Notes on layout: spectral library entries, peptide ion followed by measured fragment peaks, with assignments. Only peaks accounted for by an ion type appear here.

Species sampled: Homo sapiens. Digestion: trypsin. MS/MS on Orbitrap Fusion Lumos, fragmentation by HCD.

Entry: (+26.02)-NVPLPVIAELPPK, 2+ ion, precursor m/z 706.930
{113.071, 21} <a1>
{129.102, 26} <y1-H2O>
{130.086, 14} <y1-NH3>
{141.065, 12} <b1>
{147.113, 21} <y1>
{212.139, 100} <a2>
{240.134, 31} <b2>
{244.164, 11} <y2>
{310.213, 11} <int(VPL)>
{341.218, 47} <y3>
{407.263, 8} <int(VPLP)>
{454.299, 7} <y4>
{482.299, 23} <y9++>
{510.291, 16} <int(PVIAE)>
{623.373, 22} <int(PVIAEL)>
{654.379, 6} <y6>
{767.476, 14} <y7>
{963.591, 42} <y9>
{1173.724, 52} <y11>
Probability correct: 0.85